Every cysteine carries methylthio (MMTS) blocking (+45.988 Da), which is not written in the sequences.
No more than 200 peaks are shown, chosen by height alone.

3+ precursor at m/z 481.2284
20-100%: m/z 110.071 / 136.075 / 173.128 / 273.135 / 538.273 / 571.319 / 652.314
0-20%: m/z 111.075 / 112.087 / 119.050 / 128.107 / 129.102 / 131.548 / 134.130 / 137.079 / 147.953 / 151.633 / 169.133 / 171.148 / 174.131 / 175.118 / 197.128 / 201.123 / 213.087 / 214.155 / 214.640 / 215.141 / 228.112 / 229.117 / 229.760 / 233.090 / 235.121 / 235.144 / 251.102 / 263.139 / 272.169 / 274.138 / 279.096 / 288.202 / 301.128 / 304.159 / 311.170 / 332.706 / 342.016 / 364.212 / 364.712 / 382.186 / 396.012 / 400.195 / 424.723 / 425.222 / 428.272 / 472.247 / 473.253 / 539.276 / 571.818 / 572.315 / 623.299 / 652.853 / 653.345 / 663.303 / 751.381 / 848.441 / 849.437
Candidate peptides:
- SIYDDPVNPHER, almost certain, 99%
Modified residues: none | Precursor mass error: +0.0 ppm | Explained intensity: 62% | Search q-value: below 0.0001 | Organism: Diaphorina citri
What each peak is: 110.071 is Imm-H, 111.075 is Imm-H isotope, 112.087 is Imm-R-NH3, 136.075 is Imm-Y, 137.079 is Imm-Y isotope, 169.133 is internal-PV-CO, 173.128 is a2, 174.131 is a2 isotope, 175.118 is y1, 197.128 is internal-PV, 201.123 is b2, 213.087 is internal-DP, 235.121 is internal-PH, 251.102 is internal-YD-CO, 279.096 is internal-YD, 304.159 is y2, 311.170 is internal-PVN, 424.723 is y7^2, 425.222 is y7^2 isotope, 538.273 is y4, 539.276 is y4 isotope, 652.314 is y5, 751.381 is y6, 848.441 is y7, 849.437 is y7 isotope

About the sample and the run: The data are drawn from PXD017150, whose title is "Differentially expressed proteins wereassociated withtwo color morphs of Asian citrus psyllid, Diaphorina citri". The sample comes from Diaphorina citri. Whole psyllids cryoground, TCA/acetone precipitation, urea/TEAB resuspension, DTT reduction, MMTS alkylation, trypsin digestion, MCX SPE cleanup; LC-MS/MS on a Q Exactive. The digest was prepared with trypsin. The measurements were made on Q Exactive.